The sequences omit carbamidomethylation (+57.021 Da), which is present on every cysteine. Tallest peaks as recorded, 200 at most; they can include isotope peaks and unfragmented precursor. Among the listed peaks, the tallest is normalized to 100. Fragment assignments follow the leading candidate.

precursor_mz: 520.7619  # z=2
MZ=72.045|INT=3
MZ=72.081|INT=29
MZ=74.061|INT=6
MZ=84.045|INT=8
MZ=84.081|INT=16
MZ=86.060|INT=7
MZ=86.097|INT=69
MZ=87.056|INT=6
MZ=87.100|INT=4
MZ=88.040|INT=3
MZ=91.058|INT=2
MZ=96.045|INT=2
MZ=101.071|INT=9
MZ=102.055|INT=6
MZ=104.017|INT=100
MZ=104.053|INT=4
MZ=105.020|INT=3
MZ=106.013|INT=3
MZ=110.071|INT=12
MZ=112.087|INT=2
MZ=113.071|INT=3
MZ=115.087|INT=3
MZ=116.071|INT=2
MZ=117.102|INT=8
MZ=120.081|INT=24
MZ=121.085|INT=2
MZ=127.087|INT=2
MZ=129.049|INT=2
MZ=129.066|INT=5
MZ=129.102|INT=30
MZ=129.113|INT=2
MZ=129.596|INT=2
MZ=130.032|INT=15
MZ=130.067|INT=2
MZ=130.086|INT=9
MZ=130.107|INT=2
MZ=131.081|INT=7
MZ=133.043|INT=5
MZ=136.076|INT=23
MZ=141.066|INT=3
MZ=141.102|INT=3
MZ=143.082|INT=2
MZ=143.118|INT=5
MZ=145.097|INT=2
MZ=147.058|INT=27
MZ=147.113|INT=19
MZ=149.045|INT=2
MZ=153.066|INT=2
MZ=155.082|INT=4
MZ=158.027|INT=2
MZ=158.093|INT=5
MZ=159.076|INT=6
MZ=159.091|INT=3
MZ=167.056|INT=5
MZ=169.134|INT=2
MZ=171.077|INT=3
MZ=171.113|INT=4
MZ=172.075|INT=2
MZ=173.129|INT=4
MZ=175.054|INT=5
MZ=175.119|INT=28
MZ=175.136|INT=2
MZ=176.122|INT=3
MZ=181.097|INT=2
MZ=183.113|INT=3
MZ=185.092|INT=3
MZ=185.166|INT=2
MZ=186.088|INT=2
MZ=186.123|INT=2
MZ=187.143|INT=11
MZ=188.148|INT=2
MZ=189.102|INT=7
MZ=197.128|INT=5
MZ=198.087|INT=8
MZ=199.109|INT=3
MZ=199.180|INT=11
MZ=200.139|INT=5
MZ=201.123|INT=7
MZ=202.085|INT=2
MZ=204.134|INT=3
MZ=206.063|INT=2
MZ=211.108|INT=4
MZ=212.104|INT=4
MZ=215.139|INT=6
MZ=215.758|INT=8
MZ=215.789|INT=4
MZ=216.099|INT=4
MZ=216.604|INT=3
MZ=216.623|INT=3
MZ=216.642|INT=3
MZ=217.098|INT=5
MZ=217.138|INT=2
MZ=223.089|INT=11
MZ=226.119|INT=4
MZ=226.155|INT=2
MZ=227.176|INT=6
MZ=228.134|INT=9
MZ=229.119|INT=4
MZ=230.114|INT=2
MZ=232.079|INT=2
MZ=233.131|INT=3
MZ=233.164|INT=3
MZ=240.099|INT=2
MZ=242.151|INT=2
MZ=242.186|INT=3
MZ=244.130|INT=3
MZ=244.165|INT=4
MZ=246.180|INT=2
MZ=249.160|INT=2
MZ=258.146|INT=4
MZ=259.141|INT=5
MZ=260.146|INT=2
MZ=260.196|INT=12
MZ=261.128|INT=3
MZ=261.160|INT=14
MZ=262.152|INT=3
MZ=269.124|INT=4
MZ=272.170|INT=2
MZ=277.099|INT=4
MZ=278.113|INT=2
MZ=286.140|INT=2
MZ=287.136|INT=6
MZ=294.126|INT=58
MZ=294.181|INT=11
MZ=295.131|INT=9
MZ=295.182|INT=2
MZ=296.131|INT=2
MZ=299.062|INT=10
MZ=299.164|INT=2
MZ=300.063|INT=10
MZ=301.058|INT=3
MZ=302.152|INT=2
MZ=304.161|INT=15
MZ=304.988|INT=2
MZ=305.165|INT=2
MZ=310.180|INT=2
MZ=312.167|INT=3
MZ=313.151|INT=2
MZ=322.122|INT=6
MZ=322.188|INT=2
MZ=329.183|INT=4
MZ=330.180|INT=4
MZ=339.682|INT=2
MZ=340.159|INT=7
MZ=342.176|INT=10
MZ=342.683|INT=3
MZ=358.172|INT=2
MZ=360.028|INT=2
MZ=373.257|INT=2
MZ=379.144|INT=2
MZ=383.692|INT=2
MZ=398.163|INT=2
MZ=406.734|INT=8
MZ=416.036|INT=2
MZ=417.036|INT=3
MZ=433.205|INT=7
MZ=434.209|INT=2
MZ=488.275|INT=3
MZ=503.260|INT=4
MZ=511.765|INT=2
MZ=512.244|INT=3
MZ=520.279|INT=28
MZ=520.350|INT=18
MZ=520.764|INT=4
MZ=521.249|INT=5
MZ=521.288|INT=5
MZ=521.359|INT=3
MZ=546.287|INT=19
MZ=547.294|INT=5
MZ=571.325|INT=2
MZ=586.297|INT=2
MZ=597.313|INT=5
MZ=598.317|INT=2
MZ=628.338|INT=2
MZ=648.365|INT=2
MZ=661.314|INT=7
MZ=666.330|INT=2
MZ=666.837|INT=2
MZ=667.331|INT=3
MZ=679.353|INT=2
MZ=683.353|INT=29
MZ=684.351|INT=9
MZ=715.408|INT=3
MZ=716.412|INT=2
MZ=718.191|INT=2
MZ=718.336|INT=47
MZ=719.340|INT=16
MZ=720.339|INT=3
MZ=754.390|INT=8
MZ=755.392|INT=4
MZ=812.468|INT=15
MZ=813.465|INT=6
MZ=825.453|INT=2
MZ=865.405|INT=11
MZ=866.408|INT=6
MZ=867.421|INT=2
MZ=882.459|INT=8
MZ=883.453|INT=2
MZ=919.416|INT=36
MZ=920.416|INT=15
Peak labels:
175.119,y1
322.188,y2
586.297,y4
683.353,y5
342.176,y5^2+
754.390,y6
159.076,b2
216.099,b3
287.136,b4
358.172,b5
158.093,y1-17
666.330,y5-17
141.066,b2-18
198.087,b3-18
269.124,b4-18
340.159,b5-18
131.081,a2
259.141,a4
330.180,a5
512.244,p-17^2+
520.764,p^2+
74.061,imm(T)
112.087,imm(R-17)
120.081,imm(F)
129.113,imm(R)
136.076,imm(Y)
121.085,imm(F) isotope
176.122,y1 isotope
260.146,a4 isotope
684.351,y5 isotope
755.392,y6 isotope
Possible peptides:
#1 GTGAAPTYFR | 0.98
Mods: none; Calculated monoisotopic mass: 1039.5087 Da; Explained intensity: 16%; Backbone bonds with an ion: 7 of 9; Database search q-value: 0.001

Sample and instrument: Digestion of the proteins employed trypsin. Recorded with HCD fragmentation (instrument: Q Exactive HF-X).